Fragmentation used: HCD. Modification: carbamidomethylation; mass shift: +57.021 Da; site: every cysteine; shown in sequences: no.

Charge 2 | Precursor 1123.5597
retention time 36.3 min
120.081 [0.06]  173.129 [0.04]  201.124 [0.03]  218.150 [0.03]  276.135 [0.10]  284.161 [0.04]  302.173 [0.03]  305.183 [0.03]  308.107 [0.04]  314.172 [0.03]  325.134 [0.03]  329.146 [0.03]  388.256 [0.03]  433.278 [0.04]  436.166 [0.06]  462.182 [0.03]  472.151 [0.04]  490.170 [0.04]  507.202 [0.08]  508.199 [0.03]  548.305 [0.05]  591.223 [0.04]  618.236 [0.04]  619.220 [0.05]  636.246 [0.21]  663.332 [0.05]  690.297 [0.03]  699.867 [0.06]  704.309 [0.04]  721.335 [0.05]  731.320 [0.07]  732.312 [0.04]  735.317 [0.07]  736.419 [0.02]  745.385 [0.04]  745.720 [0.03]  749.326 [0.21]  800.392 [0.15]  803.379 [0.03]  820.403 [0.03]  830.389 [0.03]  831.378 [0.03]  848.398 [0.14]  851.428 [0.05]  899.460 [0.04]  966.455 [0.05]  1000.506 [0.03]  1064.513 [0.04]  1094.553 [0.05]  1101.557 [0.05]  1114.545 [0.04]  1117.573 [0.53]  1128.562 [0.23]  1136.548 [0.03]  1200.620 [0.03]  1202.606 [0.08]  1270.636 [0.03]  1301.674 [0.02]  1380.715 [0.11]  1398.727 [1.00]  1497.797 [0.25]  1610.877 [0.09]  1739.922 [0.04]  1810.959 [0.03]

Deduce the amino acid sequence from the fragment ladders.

Neutral mass 2245.105 Da (precursor m/z 1123.5597, 2+).

y series, C-terminal end first, starting from the mass of water plus a proton (19.018):
y? 305.183: +286.165 = residues left unassigned
y? 433.278: +128.095 = K
y? 548.305: +115.027 = D
y? 663.332: +115.027 = D
y? 800.392: +137.060 = H
y? 899.460: +99.068 = V
y? 1000.506: +101.046 = T
y? 1101.557: +101.051 = T
y? 1202.606: +101.049 = T
y? 1301.674: +99.068 = V
y? 1398.727: +97.053 = P
y? 1497.797: +99.070 = V
y? 1610.877: +113.080 = L/I
y? 1739.922: +129.045 = E
y? 1810.959: +71.037 = A
Spacing between the final y ion and MH+: 435.15 = residues left unassigned

Starting from a proton (1.007), the b series reads from the N-terminus:
b2 308.107: +307.100 = possibly C(+57.02) + F
b3 436.166: +128.059 = Q
b4 507.202: +71.036 = A
b5 636.246: +129.044 = E
b6 749.326: +113.080 = L/I
b7 848.398: +99.072 = V

That gives <gap 307.100>QAELVPVTTTVHDDK<gap 286.165>; these steps do not settle the rest. I and L are not distinguished.

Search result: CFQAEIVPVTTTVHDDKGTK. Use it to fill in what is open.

The gap of 307.100 is C[Carbamidomethyl]F, calculated 307.099.
The gap of 286.165 is GTK, calculated 286.164.
Its calculated mass is 2245.105 Da, and the precursor gives 2245.105.

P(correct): 99%
Peak annotations:
1398.727,y13
1497.797,y14
749.326,b6
636.246,b5
800.392,y7
848.398,b7
1380.715,y13-H2O
276.135,int(FQ)
1610.877,y15
507.202,b4
1202.606,y11
731.320,b6-H2O
120.081,imm. F
436.166,b3
699.867,y13(2+)
663.332,y6
619.220,b5-NH3
1101.557,y10
548.305,y5
721.335,a6
433.278,y4
173.129,int(VT-CO)
308.107,b2
1739.922,y16
618.236,b5-H2O
899.460,y8
284.161,int(VTT-H2O)
1000.506,y9
329.146,int(QAE)
314.172,int(AEI)
302.173,int(VTT)
1810.959,y17
830.389,b7-H2O
831.378,b7-NH3
201.124,int(VT)
305.183,y3
820.403,a7
1301.674,y12